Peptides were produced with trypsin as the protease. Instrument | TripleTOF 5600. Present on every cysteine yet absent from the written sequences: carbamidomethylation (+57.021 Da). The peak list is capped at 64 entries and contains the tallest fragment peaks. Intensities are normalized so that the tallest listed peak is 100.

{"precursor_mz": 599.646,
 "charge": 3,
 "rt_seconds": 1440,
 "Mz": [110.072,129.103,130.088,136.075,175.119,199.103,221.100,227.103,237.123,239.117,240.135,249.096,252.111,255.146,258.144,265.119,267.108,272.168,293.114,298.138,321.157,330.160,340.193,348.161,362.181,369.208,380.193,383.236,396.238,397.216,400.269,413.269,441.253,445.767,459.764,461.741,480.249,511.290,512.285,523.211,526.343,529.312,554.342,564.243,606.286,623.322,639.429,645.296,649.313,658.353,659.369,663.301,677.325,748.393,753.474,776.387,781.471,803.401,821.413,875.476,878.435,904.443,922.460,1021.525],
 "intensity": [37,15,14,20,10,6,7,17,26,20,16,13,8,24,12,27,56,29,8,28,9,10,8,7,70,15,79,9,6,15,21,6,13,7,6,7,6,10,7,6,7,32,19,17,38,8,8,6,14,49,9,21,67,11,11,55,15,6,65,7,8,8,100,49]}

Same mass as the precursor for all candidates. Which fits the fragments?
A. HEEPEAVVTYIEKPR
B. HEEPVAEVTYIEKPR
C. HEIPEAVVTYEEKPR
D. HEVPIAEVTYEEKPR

It's C: HEIPEAVVTYEEKPR. Counting the matched b and y ions gives 5 for A, 6 for B, 15 for C and 12 for D.

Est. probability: 99%
Fragment assignments: imm. H 110.072, imm. Y 136.075, y1 175.119, internal PE 227.103, internal TY-CO 237.123, a2 239.117, internal EK-H2O 240.135, b2-H2O 249.096, y2-NH3 255.146, internal EK 258.144, internal TY 265.119, b2 267.108, y2 272.168, internal YE 293.114, internal PEA 298.138, b6-H2O^2 330.160, b3-H2O 362.181, b3 380.193, y3-NH3 383.236, y3 400.269, y7^2 461.741, y4-H2O 511.290, y4-NH3 512.285, y4 529.312, b5 606.286, y5 658.353, b6 677.325, a7 748.393, b7 776.387, y6-H2O 803.401, y6 821.413, b8 875.476, y7-H2O 904.443, y7 922.460, y8 1021.525